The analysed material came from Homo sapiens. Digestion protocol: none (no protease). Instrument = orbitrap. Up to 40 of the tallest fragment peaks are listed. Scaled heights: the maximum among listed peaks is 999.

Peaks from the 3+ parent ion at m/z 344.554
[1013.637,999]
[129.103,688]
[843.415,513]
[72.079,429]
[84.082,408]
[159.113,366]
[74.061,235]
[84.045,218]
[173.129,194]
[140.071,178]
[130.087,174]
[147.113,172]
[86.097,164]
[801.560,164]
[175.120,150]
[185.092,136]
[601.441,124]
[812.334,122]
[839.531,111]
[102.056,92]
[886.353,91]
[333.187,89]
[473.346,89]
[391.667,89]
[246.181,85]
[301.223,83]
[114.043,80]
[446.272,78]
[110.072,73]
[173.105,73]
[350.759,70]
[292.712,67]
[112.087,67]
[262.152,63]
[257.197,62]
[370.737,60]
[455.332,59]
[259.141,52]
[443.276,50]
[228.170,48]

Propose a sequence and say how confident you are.
ETTVKKVVK (99%)

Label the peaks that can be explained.
147.113 y1, 74.061 y1 2+, 246.181 y2, 173.129 y3 2+, 473.346 y4, 601.441 y5, 301.223 y5 2+, 350.759 y6 2+, 801.560 y7, 443.276 b8 2+, 129.103 y1-H2O, 130.087 y1-NH3, 228.170 y2-H2O, 292.712 y5-NH3 2+, 102.056 a1, 72.079 imm(V), 84.045 imm(E-H2O), 84.082 imm(K-NH3)

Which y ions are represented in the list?
y1, y2, y3, y4, y5, y6 and y7.